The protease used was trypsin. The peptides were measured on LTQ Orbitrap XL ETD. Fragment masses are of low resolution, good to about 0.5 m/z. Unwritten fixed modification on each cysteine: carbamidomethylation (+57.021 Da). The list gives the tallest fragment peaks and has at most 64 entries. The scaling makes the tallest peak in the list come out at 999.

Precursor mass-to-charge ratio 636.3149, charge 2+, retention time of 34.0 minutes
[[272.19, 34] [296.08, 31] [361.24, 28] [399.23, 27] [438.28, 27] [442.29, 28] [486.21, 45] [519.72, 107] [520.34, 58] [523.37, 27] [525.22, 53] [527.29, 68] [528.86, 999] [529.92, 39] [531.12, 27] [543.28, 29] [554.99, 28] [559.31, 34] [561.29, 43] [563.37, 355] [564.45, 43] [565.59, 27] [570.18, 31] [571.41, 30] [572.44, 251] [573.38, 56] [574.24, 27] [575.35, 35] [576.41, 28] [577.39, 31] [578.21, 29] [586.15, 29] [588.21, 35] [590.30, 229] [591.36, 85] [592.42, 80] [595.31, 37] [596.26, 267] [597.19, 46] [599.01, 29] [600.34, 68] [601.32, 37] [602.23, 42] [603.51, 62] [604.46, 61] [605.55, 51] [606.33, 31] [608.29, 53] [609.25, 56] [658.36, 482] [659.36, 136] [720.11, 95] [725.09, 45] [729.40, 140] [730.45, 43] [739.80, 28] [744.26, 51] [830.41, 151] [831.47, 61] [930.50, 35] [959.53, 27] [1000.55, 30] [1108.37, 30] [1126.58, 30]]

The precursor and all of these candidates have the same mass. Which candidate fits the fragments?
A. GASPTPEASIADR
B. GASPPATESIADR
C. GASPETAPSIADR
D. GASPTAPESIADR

C; GASPETAPSIADR.

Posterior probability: 99%
Peak assignments: 361.24 is y3, 442.29 is b5, 519.72 is y10-H2O++, 525.22 is b6-H2O, 528.86 is y10++, 561.29 is y5, 563.37 is y11-H2O++, 572.44 is y11++, 596.26 is b7-H2O, 597.19 is b7-H2O M+1, 658.36 is y6, 659.36 is y6 M+1, 729.40 is y7, 730.45 is y7 M+1, 830.41 is y8, 831.47 is y8 M+1, 959.53 is y9, 1126.58 is y11-NH3